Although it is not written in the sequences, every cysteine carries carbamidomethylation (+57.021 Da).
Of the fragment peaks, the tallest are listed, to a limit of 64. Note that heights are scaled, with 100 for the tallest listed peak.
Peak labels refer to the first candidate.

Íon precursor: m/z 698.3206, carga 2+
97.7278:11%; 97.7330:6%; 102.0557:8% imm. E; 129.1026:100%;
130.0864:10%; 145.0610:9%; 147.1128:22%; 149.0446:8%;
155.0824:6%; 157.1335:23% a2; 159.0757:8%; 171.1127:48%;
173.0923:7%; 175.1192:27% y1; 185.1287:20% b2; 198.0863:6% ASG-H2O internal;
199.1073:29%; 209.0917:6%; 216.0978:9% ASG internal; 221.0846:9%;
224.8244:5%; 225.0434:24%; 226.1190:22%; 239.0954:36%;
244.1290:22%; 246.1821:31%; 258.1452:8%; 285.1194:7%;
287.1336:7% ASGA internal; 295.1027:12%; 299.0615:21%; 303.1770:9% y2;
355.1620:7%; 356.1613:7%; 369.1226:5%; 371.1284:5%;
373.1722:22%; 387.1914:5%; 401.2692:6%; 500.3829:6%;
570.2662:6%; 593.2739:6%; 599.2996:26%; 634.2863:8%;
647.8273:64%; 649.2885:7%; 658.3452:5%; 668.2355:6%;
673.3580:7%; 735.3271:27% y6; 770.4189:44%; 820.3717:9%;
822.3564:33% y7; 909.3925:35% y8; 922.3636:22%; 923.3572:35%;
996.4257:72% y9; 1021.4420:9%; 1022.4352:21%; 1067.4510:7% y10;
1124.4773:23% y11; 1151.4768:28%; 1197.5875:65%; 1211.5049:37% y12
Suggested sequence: LASGASSSSSEEQR (high, 99%)
Mods: none
Molecular formula: C53H90N18O26
Monoisotopic mass: 1394.6274 Da
Explained intensity: 28%
Cleavages seen: 9 of 13
Protein match: Tau-tubulin kinase 1 (Ttbk1, Q6PCN3)
Protein's organism: Mus musculus
Residues the ladder does not order: L1-A2, S9-E12

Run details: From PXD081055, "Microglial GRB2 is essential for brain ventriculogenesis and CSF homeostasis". Sample source (organism): Mus musculus. Sample conditions: material: whole brain; genotype: microglia-specific Grb2 knockout (Cx3cr1-Cre Grb2 fl/fl); health: hydrocephalus. The protease used was trypsin. Run on Q Exactive Plus, fragmented with HCD.